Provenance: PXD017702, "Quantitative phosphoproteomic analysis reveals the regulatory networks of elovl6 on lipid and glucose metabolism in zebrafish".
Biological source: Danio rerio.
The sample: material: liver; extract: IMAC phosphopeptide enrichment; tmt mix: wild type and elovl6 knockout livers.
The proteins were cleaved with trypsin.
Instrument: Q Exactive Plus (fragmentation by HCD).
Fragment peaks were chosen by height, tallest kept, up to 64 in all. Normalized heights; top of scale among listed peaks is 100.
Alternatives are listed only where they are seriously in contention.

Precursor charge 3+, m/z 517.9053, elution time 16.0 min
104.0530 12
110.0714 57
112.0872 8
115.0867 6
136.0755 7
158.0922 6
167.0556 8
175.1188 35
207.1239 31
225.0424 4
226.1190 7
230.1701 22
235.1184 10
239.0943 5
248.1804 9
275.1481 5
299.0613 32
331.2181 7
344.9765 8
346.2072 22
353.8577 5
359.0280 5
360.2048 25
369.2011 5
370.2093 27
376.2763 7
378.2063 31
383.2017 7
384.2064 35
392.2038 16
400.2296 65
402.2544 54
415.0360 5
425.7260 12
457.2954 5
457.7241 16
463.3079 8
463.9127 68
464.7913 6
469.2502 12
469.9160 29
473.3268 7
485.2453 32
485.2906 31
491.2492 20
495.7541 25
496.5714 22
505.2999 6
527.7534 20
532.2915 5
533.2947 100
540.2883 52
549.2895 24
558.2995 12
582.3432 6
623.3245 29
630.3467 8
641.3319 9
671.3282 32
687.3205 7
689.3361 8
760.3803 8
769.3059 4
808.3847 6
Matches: {"[TMT6plex]-TAM[Oxidation]PHMAS[Phospho]PQR": "95%"}
Modified residues: a TMT 6/10/11-plex tag on the N-terminus, oxidation on M3 and phosphorylation on S8; Protein match: Msx2-interacting protein (si:ch1073-335m2.2, F1Q618); Position in protein: 2889-2899; Precursor neutral mass: 1550.694 Da; Residues whose order the peaks leave open: P4-H5, A7-S8, P9-Q10
Fragment annotation: 175.1188 [y1 +R], 400.2296 [y3 +PQ], 769.3059 [y6 +MAS[Phospho]], 331.2181 [b1 +[TMT6plex]-T], 402.2544 [b2 +A], 549.2895 [b3 +M[Oxidation]], 392.2038 [b5²⁺ +PH], 457.7241 [b6²⁺ +M], 158.0922 [y1-NH3], 383.2017 [y3-NH3], 469.2502 [y4-H3PO4], 540.2883 [y5-H3PO4], 671.3282 [y6-H3PO4], 808.3847 [y7-H3PO4], 485.2906 [b3-CH4SO], 582.3432 [b4-CH4SO], 527.7534 [b8-H3PO4²⁺], 485.2453 [precursor-H3PO4³⁺], 496.5714 [precursor-CH4SO³⁺], 104.0530 [imm M], 110.0714 [imm H], 112.0872 [imm R-NH3], 230.1701 [cleaved tag]